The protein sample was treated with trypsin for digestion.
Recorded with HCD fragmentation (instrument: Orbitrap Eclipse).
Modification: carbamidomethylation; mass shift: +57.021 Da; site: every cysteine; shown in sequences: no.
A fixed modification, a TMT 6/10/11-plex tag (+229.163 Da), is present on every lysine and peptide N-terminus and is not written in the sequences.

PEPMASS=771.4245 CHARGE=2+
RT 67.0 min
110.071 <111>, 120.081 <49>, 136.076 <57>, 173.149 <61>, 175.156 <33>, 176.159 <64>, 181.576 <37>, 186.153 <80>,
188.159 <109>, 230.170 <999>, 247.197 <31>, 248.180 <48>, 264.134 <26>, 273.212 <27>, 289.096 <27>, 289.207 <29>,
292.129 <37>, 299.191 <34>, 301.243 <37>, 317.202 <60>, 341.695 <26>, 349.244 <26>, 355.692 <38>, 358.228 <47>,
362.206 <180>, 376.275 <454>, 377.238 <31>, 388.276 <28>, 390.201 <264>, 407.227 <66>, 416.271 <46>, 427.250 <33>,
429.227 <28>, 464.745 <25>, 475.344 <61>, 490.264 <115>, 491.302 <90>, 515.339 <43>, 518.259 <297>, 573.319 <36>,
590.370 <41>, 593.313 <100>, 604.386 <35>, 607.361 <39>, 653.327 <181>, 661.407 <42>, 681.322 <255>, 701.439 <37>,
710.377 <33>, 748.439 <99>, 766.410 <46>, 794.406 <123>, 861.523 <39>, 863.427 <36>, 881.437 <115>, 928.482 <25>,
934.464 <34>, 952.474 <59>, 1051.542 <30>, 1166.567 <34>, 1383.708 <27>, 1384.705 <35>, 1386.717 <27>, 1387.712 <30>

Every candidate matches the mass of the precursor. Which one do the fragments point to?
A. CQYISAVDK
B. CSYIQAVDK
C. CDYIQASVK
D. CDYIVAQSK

A (CQYISAVDK). Ion matches (b and y): 14 for A, 9 for B, 4 for C and 3 for D.

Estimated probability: 0.99
Labelled peaks:
136.076  immonium Y
230.170  intact tag
264.134  internal QY-CO
292.129  internal QY
362.206  a1
376.275  y1
390.201  b1
490.264  a2
491.302  y2
518.259  b2
590.370  y3
653.327  a3
661.407  y4
681.322  b3
748.439  y5
766.410  a4
794.406  b4
861.523  y6
863.427  b5-H2O
881.437  b5
934.464  b6-H2O
952.474  b6
1051.542  b7
1166.567  b8